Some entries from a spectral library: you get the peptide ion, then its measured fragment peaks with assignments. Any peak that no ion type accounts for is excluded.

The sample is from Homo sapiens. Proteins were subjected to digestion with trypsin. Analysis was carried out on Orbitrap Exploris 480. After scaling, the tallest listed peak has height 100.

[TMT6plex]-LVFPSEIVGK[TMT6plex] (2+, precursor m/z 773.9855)
(230.17,100) "cleaved tag"
(343.25,60) "b1"
(442.32,45) "b2"
(958.58,28) "y7"
(315.26,28) "a1"
(433.30,24) "y2"
(589.39,23) "b3"
(532.37,19) "y3"
(902.52,13) "b6"
(314.13,12) "int PSE"
(120.08,11) "imm F"
(414.33,11) "a2"
(1105.65,10) "y8"
(561.40,10) "a3"
(376.28,10) "y1"
(645.45,9) "y4"
(427.22,8) "int PSEI"
(861.52,7) "y6"
(296.12,6) "int PSE-H2O"
(1015.60,5) "b7"
(399.22,5) "int EIVG"
(874.52,4) "a6"
(1204.71,4) "y9"
Probability: 0.99

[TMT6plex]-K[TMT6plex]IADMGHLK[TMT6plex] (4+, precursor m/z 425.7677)
(886.58,100) "b4"
(1074.63,32) "b6"
(489.36,29) "y2"
(376.28,24) "y1"
(230.17,19) "cleaved tag"
(1017.62,18) "b5"
(587.43,7) "b1"
(626.42,6) "y3"
(1046.64,6) "a6"
(771.55,5) "b3"
(672.52,5) "a2"
(700.51,5) "b2"
(559.43,3) "a1"
(167.09,3) "int GH-CO"
(743.55,2) "a3"
(195.09,2) "int GH"
(683.44,2) "y4"
(251.15,1) "int HL"
Probability: 0.99

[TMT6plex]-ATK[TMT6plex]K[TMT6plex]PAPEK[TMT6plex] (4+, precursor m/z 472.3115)
(230.17,100) "cleaved tag"
(1886.22,69) "prec"
(602.37,68) "y3"
(770.46,57) "y5"
(376.28,27) "y1"
(673.41,15) "y4"
(301.21,11) "b1"
(505.32,10) "y2"
(273.21,6) "a1"
(1127.72,6) "y6"
(380.26,5) "b3(2+)"
(372.93,5) "b4(3+)"
(428.96,4) "b6(3+)"
(504.32,4) "b8(3+)"
(402.26,3) "b2"
(759.51,3) "b3"
Probability: 0.99